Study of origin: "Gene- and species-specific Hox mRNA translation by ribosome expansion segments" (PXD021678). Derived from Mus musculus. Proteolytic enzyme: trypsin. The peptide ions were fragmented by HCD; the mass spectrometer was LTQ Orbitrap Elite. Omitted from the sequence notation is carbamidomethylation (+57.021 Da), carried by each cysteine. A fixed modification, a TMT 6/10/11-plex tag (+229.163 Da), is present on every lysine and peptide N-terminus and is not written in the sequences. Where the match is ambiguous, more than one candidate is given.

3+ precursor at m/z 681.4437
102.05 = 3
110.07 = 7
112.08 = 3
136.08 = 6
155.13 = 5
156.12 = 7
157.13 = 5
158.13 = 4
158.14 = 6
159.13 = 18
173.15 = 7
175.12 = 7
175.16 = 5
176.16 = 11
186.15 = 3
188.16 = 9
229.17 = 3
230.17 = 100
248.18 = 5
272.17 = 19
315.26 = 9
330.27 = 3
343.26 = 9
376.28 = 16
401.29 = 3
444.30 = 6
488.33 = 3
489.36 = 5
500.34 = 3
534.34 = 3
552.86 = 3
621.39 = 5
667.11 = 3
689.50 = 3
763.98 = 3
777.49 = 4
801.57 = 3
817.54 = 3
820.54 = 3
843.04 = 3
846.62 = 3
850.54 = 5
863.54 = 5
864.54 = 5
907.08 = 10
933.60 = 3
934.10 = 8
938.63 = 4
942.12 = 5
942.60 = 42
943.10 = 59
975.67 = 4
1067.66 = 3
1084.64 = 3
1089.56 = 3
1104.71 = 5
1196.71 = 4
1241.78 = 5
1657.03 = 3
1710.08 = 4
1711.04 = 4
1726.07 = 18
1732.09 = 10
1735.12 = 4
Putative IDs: {"LTKHEEKLK": "99%"}
PTMs: only the fixed ones
Elemental formula: C82[13C]16H168N18[15N]4O23
Theoretical neutral mass: 2041.3071 Da
Error: +1.1 ppm
Explained intensity: 39%
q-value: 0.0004
Protein match: Large ribosomal subunit protein uL29 (Rpl35, Q6ZWV7)
Protein positions: 95-103
Precursor neutral mass: 2041.309 Da
Order not fixed by the main ion series: none
Peak labels: [(102.05, "immonium E"), (110.07, "immonium H"), (230.17, "cleaved tag"), (315.26, "a1"), (343.26, "b1"), (376.28, "y1"), (401.29, "b3^2"), (444.30, "b2"), (488.33, "y4^2"), (489.36, "y2"), (534.34, "b5^2"), (552.86, "y5^2"), (621.39, "y6^2"), (777.49, "b7^2"), (801.57, "b3"), (846.62, "y3"), (850.54, "y8^2"), (938.63, "b4"), (975.67, "y4"), (1067.66, "b5"), (1104.71, "y5"), (1196.71, "b6"), (1241.78, "y6")]